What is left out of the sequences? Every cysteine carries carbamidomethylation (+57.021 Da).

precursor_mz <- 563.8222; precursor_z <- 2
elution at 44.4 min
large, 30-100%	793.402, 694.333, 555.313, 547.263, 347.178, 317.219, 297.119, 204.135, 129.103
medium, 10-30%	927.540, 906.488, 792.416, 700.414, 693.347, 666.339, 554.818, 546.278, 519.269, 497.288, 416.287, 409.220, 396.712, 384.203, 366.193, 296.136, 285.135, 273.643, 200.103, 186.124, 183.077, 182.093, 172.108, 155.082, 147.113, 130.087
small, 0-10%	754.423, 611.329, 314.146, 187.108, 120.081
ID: QANLHFVIGK
Confidence in the match: very high
Matched intensity: 91%
Cleavages seen: 7 of 9
Protein match: Large ribosomal subunit protein uL1 (rplA, P9WHC7)
Position in protein: 168-177
Species: Mycobacterium tuberculosis
Residues whose order the peaks leave open: Q1-A2, H5-F6
Peak assignments: y1 147.113, y2 204.135, y3 317.219, y4 416.287, y6 700.414, y8 927.540, b2 200.103, b3 314.146, y1-H2O 129.103, y1-NH3 130.087, y2-H2O 186.124, y2-NH3 187.108, b2-H2O 182.093, b2-NH3 183.077, b3-H2O 296.136, b3-NH3 297.119, b4-H2O 409.220, b5-H2O 546.278, b5-NH3 547.263, b5-H2O^2 273.643, b6-H2O 693.347, b6-NH3 694.333, b6-H2O^2 347.178, b7-H2O 792.416, b7-NH3 793.402, b7-H2O^2 396.712, b8-NH3 906.488, a2 172.108, precursor-H2O^2 554.818, precursor-NH3^2 555.313, internal HF 285.135, internal HFV 384.203, internal LHFV 497.288, immonium F 120.081

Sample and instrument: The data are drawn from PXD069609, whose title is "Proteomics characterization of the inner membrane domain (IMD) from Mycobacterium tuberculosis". The sample is from Mycobacterium tuberculosis TBR27. The sample: material: inner membrane domain fraction; medium: Middlebrook 7H9 with OADC. Proteolysis: trypsin. MS instrument: Q Exactive.